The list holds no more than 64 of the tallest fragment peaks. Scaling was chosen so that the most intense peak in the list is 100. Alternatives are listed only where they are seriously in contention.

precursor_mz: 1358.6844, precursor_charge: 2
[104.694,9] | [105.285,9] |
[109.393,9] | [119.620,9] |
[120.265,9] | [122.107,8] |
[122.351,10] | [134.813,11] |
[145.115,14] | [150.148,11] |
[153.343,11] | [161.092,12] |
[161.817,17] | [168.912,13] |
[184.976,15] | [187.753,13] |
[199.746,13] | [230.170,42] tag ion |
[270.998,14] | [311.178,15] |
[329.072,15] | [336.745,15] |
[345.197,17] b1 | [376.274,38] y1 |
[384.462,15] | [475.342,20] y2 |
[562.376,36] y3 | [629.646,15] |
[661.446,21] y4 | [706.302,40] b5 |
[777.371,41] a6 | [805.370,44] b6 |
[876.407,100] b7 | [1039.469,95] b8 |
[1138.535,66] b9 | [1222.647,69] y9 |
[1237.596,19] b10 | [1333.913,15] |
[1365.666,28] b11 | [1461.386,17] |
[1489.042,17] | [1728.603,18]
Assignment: (+229.16)-DGSC(+57.02)GVAYVVQEPGDYEVSVK(+229.16)
Est. probability: 99%
Theoretical neutral mass: 2715.3467 Da
Precursor error: +2.8 ppm
Share of listed intensity explained: 66%
From protein: Calponin-homology (CH) domain-containing protein (FLNA, A0ABI7VSR4)
Protein positions: 2290-2310
Residues the ladder does not order: G2-G5, P13-E17

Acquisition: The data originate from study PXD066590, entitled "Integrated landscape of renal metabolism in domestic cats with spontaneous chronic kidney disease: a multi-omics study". Species sampled: Felis catus. Sample details: material: kidney cortex. Enzyme used for proteolysis: trypsin. Instrument = Orbitrap Fusion Lumos.